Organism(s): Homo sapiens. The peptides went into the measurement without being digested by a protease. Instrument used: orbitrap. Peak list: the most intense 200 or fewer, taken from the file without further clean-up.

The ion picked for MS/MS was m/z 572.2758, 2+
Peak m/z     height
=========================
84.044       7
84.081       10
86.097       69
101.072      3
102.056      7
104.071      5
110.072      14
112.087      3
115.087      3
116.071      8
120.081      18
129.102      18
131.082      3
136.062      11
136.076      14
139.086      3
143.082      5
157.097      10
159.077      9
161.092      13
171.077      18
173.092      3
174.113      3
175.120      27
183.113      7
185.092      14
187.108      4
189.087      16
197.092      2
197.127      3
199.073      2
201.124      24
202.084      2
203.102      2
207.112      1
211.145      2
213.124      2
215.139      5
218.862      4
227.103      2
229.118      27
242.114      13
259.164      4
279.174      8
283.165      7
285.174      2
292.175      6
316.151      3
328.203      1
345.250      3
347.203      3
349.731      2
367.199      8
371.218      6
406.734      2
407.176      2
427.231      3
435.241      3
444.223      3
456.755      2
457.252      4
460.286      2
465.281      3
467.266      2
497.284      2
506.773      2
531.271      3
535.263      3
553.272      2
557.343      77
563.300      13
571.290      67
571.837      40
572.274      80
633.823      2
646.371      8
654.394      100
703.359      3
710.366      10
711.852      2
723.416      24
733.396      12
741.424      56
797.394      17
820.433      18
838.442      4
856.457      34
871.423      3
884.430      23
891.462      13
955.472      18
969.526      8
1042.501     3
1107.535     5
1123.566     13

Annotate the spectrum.
immonium Q-NH3 84.044 | immonium L/I 86.097 | immonium Q 101.072 | immonium R-NH3 112.087 | immonium F 120.081 | a2 161.092 | b2-H2O 171.077 | y1 175.120 | b2 189.087 | b3-H2O 242.114 | y3 435.241 | y4 563.300 | precursor^2 572.274 | y5-CH4SO 646.371 | y5 710.366 | y6-CH4SO 733.396 | y6 797.394 | y7-CH4SO 820.433 | y7 884.430 | y8 955.472 | y9 1042.501

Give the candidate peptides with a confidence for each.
{"TSASSFQM(ox)LR": "high"}

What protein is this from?
Solute carrier family 35 member F6 (SLC35F6, Q8N357), residues 112 to 121.

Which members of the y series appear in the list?
y1, y3, y4, y5, y6, y7, y8 and y9.

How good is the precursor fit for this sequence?
Theoretical m/z = 572.2768, thus error = -1.7 ppm.